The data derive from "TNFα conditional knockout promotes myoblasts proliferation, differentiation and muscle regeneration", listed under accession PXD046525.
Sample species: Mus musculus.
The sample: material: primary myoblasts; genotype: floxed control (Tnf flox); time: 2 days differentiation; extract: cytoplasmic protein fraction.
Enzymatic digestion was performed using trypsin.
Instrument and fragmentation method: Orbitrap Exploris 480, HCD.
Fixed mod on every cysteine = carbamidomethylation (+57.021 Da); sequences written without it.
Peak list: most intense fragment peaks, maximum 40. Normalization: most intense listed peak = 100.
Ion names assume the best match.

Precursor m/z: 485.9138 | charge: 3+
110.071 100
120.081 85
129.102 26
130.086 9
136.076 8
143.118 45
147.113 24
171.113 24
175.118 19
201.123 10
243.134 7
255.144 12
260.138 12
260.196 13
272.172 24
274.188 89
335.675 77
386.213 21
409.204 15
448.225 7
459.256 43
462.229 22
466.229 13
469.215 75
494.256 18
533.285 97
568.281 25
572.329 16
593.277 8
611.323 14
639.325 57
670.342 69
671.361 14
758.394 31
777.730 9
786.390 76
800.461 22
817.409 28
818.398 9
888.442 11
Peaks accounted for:
y1 +R 175.12
y2 +P 272.17
y3 +N 386.21
y4 +F 533.29
y5 +H 670.34
y5²⁺ 335.68
y6 +F 817.41
y6²⁺ 409.20
y7 +A 888.44
y8²⁺ +V 494.26
b4 469.22
b5 +V 568.28
b6 +A 639.33
b7 +F 786.39
b8²⁺ +H 462.23
y2-NH3 255.14
a6 611.32
a7 758.39
int VA-CO 143.12
int VA 171.11
imm H 110.07
imm F 120.08
Potential peptides:
  (+26)-RGNDVAFHFNPR (prob. 65%)
Observed mass: 1454.720 Da